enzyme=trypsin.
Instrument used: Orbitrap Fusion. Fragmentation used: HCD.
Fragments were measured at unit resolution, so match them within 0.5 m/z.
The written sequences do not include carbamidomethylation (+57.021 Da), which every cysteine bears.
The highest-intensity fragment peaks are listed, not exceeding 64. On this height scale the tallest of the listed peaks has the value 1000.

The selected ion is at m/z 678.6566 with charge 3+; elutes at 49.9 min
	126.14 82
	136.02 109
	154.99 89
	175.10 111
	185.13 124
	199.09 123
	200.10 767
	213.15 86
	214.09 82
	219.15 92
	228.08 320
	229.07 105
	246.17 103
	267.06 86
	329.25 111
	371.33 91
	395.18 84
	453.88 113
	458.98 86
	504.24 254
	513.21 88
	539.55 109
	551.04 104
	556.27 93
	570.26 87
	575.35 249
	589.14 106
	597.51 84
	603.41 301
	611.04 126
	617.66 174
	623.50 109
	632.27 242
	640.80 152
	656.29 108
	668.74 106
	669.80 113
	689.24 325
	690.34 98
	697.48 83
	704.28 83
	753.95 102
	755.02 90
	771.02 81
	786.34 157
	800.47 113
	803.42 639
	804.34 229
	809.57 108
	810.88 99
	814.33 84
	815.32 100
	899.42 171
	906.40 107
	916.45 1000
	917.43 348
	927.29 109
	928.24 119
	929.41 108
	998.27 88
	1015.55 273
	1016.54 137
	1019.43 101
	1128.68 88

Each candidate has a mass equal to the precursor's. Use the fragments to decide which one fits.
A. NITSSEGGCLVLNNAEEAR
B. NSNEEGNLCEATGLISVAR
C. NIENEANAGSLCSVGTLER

Choice A (NITSSEGGCLVLNNAEEAR). b and y ions matched to peaks: 16 for A, 6 for B and 3 for C.

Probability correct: 0.99
Peaks accounted for: 175.10 = y1; 246.17 = y2; 504.24 = y4; 575.35 = y5; 803.42 = y7; 916.45 = y8; 1015.55 = y9; 1128.68 = y10; 228.08 = b2; 329.25 = b3; 632.27 = b6; 906.40 = b9; 453.88 = b9^2+; 1019.43 = b10; 786.34 = y7-17; 899.42 = y8-17; 200.10 = a2; 689.24 = y6 or b7; 804.34 = y7 isotope; 917.43 = y8 isotope; 1016.54 = y9 isotope